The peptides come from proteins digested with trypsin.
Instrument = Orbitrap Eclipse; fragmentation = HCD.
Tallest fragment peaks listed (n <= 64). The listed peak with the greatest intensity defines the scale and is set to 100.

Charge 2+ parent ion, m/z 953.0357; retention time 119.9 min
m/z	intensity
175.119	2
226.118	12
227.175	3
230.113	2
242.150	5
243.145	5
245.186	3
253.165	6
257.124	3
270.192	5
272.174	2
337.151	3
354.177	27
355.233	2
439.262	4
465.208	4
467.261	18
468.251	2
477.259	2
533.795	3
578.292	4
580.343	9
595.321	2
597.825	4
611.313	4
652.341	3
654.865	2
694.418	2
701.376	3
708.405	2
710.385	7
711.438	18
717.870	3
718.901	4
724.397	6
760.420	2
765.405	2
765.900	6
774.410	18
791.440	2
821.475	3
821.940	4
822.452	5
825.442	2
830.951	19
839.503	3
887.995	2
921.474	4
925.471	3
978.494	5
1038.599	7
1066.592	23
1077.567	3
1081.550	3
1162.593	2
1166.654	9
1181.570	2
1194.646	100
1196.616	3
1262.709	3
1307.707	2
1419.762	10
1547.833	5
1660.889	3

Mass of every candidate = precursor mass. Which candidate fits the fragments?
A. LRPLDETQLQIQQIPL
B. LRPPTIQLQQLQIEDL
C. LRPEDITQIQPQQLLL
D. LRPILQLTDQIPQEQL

C, that is, LRPEDITQIQPQQLLL. Matched fragment ions of the b and y series: 11 for A, 1 for B, 18 for C and 1 for D.

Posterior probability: 0.99
Explained peaks: 245.186: y2, 711.438: y6, 839.503: y7, 270.192: b2, 611.313: b5, 724.397: b6, 825.442: b7, 477.259: b8++, 1066.592: b9, 533.795: b9++, 1194.646: b10, 597.825: b10++, 1419.762: b12, 710.385: b12++, 1547.833: b13, 774.410: b13++, 1660.889: b14, 830.951: b14++, 227.175: y2-H2O, 694.418: y6-NH3, 887.995: y15-NH3++, 253.165: b2-NH3, 468.251: b8-H2O++, 701.376: b12-H2O++, 765.405: b13-H2O++, 765.900: b13-NH3++, 821.940: b14-H2O++, 822.452: b14-NH3++, 1038.599: a9, 1166.654: a10, 226.118: internal-QP, 230.113: internal-TQ, 242.150: internal-QI, 257.124: internal-QQ, 354.177: internal-QPQ, 355.233: internal-QLL, 467.261: internal-QIQP, 580.343: internal-PQQLL